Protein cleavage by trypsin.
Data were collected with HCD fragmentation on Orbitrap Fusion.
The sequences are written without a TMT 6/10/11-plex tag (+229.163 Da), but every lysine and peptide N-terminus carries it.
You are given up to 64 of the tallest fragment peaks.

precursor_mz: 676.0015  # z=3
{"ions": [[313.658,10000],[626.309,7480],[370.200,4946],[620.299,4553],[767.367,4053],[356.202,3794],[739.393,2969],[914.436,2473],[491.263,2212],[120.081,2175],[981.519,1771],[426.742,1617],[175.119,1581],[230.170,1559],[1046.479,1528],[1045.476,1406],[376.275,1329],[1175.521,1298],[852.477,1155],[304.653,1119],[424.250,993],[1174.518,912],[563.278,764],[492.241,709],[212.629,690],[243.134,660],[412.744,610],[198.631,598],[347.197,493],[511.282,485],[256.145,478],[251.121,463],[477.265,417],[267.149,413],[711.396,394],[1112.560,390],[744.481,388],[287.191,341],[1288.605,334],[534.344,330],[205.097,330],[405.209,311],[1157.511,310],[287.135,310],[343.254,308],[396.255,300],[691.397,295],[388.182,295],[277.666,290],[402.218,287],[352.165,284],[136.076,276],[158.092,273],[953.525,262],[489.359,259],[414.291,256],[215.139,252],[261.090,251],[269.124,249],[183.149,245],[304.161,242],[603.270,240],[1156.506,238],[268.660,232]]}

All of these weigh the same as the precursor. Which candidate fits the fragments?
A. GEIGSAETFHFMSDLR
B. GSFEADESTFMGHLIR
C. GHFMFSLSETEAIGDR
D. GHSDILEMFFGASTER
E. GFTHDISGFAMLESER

The answer is D, GHSDILEMFFGASTER. Tally of matched b and y ions: 2 for A, 2 for B, 4 for C, 24 for D and 4 for E.

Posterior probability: 99%
Explained peaks:
y1 175.119
y2 304.161
y3 405.209
y4 492.241
y5 563.278
y6 620.299
y7 767.367
y8 914.436
y9 1045.476
y10 1174.518
b1 287.191
b2 424.250
b2++ 212.629
b3 511.282
b3++ 256.145
b4 626.309
b4++ 313.658
b5 739.393
b5++ 370.200
b6 852.477
b6++ 426.742
b7 981.519
b7++ 491.263
b8 1112.560
y1-NH3 158.092
y2-NH3 287.135
y3-NH3 388.182
y6-NH3 603.270
y10-H2O 1156.506
b4-H2O++ 304.653
a2 396.255
a5 711.396
a7 953.525
int(FG) 205.097
int(LE-CO) 215.139
int(LE) 243.134
int(EM) 261.090
int(FFG) 352.165
imm(F) 120.081
tag ion 230.170
y9 M+1 1046.479
y10-H2O M+1 1157.511
y10 M+1 1175.521